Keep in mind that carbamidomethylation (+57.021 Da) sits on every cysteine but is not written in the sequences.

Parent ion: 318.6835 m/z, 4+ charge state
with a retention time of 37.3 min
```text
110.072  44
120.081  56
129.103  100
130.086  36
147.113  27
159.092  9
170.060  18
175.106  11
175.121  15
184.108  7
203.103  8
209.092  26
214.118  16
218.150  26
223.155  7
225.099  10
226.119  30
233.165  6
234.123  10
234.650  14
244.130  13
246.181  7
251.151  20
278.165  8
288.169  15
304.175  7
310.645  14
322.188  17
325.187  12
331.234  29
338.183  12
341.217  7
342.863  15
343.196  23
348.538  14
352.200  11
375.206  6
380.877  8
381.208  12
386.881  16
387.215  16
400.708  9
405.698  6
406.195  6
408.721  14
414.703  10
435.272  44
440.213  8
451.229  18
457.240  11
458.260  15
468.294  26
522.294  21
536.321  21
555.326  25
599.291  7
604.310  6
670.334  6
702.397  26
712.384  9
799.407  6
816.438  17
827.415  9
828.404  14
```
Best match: LDKVNFSHLAK, almost certain
Mods: none
Formula: C58H94N16O16
Theoretical neutral mass: 1270.7034 Da
Mass error: +1.2 ppm
Cleavages seen: 10 of 10
Protein match: Inhibitor of nuclear factor kappa-B kinase subunit epsilon (IKBKE, Q14164)
Organism: Homo sapiens
Observed mass: 1270.705 Da
Order taken from the database: none
Peak annotations: 110.072 (Imm-H); 120.081 (Imm-F); 129.103 (y1-18); 130.086 (y1-17); 147.113 (y1); 218.150 (y2); 234.650 (y4^2+); 278.165 (y5^2+); 322.188 (HLA internal); 331.234 (y3); 338.183 (SHL internal); 343.196 (DKV internal); 348.538 (y9^3+); 386.881 (y10^3+); 387.215 (y10^3+ 13C); 408.721 (y7^2+); 457.240 (DKVN internal); 458.260 (y8^2+); 468.294 (y4); 555.326 (y5); 702.397 (y6); 799.407 (y7-17); 816.438 (y7)

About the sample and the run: The analysed material came from Homo sapiens. Digested with trypsin. Fragmentation by HCD.